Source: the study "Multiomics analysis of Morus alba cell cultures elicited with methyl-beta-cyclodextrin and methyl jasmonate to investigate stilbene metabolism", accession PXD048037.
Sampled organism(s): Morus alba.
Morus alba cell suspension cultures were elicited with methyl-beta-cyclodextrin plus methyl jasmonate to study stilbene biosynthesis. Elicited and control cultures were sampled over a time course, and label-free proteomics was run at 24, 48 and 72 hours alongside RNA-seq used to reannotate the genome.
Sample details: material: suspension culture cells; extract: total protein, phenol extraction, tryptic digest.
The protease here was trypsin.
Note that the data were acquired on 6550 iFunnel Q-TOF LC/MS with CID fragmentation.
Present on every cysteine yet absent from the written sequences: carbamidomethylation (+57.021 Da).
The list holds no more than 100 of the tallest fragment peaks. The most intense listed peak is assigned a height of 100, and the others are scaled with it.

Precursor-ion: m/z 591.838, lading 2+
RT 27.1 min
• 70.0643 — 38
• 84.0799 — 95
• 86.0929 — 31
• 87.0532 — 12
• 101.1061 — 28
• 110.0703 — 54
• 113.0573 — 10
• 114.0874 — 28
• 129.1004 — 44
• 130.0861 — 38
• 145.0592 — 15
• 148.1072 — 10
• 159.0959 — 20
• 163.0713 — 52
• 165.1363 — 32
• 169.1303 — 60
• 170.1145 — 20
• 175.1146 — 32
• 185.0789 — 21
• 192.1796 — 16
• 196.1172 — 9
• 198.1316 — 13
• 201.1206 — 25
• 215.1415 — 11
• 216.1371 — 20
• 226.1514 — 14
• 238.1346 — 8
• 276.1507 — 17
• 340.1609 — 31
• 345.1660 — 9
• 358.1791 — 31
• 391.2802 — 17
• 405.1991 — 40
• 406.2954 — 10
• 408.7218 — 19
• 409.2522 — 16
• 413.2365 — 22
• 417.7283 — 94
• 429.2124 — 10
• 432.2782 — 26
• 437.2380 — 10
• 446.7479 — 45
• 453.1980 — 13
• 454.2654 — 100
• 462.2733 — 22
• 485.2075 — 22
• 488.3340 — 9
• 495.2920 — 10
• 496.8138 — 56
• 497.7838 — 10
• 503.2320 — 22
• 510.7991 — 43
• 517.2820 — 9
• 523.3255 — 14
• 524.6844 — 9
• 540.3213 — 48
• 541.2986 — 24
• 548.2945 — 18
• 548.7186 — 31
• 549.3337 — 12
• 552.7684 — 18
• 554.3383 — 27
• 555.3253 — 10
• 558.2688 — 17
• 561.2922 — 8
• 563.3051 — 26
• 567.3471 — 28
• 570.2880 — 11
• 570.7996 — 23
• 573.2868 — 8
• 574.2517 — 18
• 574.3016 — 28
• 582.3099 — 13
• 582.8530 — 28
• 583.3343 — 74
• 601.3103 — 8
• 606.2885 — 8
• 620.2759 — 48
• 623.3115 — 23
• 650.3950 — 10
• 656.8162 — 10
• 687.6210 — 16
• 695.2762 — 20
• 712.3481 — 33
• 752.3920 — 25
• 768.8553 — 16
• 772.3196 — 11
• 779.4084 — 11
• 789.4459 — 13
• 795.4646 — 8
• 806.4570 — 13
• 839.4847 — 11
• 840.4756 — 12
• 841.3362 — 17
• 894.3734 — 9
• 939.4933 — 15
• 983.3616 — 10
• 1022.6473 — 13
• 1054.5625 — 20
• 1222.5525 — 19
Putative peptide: KPEVKPVEISG
Confidence in the match: confident, 99%
Theoretical neutral mass: 1181.6656 Da | Bonds covered: 7 of 10 | Residues the ladder does not order: E3-V4, P6-V7, S10-G11
Assigned peaks: 70.06 immonium P; 84.08 immonium K-NH3; 86.09 immonium L/I; 101.11 a1+; 145.06 y2-H2O+; 163.07 y2+; 226.15 b2+; 276.15 y3+; 405.20 y4+; 437.24 b4-NH3+; 454.27 b4+; 510.80 b9++; 601.31 y6+; 939.49 y9-H2O+; 1054.56 y10+